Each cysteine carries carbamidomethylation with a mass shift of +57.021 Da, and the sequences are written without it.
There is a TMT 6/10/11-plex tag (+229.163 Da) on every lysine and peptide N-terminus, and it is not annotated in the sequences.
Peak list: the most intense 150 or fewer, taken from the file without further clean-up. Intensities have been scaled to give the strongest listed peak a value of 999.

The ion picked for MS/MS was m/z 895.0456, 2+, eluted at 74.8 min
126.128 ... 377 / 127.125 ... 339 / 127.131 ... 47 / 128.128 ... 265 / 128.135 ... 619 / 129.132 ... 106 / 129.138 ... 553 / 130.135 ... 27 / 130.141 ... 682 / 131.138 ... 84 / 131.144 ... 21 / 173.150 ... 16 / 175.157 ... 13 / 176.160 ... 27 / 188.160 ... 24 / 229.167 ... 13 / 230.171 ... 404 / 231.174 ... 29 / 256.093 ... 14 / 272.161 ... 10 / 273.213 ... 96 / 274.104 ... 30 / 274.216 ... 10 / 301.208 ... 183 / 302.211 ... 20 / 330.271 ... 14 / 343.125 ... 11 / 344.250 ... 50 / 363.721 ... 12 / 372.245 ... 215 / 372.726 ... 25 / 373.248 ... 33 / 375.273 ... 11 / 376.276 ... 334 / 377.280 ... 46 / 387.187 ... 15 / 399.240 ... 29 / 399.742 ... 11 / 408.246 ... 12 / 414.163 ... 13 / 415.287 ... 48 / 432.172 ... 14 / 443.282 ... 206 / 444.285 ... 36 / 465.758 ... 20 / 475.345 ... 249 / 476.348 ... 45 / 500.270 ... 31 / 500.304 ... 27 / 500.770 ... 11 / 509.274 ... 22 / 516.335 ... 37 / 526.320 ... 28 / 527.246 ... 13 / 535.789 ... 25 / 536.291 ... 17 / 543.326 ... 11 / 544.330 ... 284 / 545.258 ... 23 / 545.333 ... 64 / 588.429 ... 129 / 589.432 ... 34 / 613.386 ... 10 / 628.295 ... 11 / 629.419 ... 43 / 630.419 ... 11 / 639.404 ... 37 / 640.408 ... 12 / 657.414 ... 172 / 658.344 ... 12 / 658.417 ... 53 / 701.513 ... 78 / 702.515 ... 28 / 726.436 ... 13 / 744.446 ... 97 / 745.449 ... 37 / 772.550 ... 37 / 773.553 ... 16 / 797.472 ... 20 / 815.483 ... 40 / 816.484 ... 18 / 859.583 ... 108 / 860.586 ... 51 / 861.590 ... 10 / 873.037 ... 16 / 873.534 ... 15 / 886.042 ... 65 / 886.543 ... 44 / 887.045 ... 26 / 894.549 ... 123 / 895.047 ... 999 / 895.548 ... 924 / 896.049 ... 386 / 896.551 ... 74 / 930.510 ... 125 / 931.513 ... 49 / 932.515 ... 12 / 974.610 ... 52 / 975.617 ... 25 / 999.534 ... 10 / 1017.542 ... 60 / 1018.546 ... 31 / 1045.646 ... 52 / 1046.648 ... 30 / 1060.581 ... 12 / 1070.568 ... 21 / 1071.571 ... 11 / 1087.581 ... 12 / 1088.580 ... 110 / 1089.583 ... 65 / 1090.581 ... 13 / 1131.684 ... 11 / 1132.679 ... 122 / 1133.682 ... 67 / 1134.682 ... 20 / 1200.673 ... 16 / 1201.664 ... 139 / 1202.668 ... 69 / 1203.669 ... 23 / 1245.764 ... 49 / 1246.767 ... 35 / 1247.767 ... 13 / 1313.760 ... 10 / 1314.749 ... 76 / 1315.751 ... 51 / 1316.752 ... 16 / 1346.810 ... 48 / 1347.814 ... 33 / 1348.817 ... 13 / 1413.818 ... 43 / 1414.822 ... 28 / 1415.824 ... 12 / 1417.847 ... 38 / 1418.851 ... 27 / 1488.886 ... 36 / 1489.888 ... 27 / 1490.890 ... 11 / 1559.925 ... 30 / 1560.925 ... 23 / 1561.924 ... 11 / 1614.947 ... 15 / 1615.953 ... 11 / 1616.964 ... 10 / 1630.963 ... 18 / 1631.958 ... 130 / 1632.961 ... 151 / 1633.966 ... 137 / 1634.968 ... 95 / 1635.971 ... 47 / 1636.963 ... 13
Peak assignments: 376.28: y1 +K, 475.35: y2 +V, 588.43: y3 +I, 701.51: y4 +L, 772.55: y5 +A, 859.58: y6 +S, 974.61: y7 +N(deam), 1045.65: y8 +A, 1132.68: y9 +S, 1245.76: y10 +I, 1346.81: y11 +T, 1417.85: y12 +A, 1488.89: y13 +A, 301.21: b1 +A, 372.25: b2 +A, 443.28: b3 +A, 544.33: b4 +T, 657.41: b5 +I, 744.45: b6 +S, 815.48: b7 +A, 930.51: b8 +N(deam), 1017.54: b9 +S, 1088.58: b10 +A, 1201.66: b11 +L, 1314.75: b12 +I, 1413.82: b13 +V, 526.32: b4-18, 639.40: b5-18, 726.44: b6-18, 797.47: b7-18, 999.53: b9-18, 1070.57: b10-18, 273.21: a1, 344.25: a2, 415.29: a3, 516.34: a4, 629.42: a5, 1060.58: a10, 886.04: precursor-18(2+), 895.05: precursor(2+), 256.09: internal SAN(deam)-18, 272.16: internal ISA, 274.10: internal SAN(deam), 387.19: internal ISAN(deam), 230.17: intact tag, 126.13: tag reporter, 127.13: tag reporter, 127.13: tag reporter, 128.13: tag reporter, 128.14: tag reporter, 129.13: tag reporter, 129.14: tag reporter, 130.14: tag reporter, 130.14: tag reporter, 131.14: tag reporter, 131.14: tag reporter, 231.17: intact tag M+1, 274.22: a1 M+1, 302.21: b1 M+1, 373.25: b2 M+1, 377.28: y1 M+1, 444.29: b3 M+1, 476.35: y2 M+1, 545.33: b4 M+1, 589.43: y3 M+1, 630.42: a5 M+1, 640.41: b5-18 M+1, 658.42: b5 M+1, 702.52: y4 M+1, 745.45: b6 M+1, 773.55: y5 M+1, 816.48: b7 M+1, 860.59: y6 M+1, 861.59: y6 M+2, 886.54: precursor-18(2+) M+1, 887.05: precursor-18(2+) M+2, 895.55: precursor(2+) M+1, 896.05: precursor(2+) M+2, 896.55: precursor(2+) M+3, 931.51: b8 M+1, 932.52: b8 M+2, 975.62: y7 M+1, 1018.55: b9 M+1, 1046.65: y8 M+1, 1071.57: b10-18 M+1, 1089.58: b10 M+1, 1090.58: b10 M+2, 1133.68: y9 M+1, 1134.68: y9 M+2, 1202.67: b11 M+1, 1203.67: b11 M+2, 1246.77: y10 M+1, 1247.77: y10 M+2, 1315.75: b12 M+1, 1316.75: b12 M+2, 1347.81: y11 M+1, 1348.82: y11 M+2, 1414.82: b13 M+1, 1415.82: b13 M+2, 1418.85: y12 M+1, 1489.89: y13 M+1, 1490.89: y13 M+2
Candidate: AAATISAN(deam)SALIVK (99%)
Formula: C74[13C]8H143N17[15N]2O24
Monoisotopic mass: 1788.0762 Da
Explained intensity: 89%
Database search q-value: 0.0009
From protein: Allophycocyanin beta chain (apcB, P06113)
Location: 40-53
Taxon: Synechococcus sp.
Stretches of unproven order: none

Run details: Organism: Synechococcus elongatus PCC 7942 = FACHB-805. Sample conditions: strain: PCC 7942; time: dusk; extract: insoluble pellet fraction. Proteins were subjected to digestion with trypsin. MS/MS on Orbitrap Fusion Lumos, fragmentation by HCD.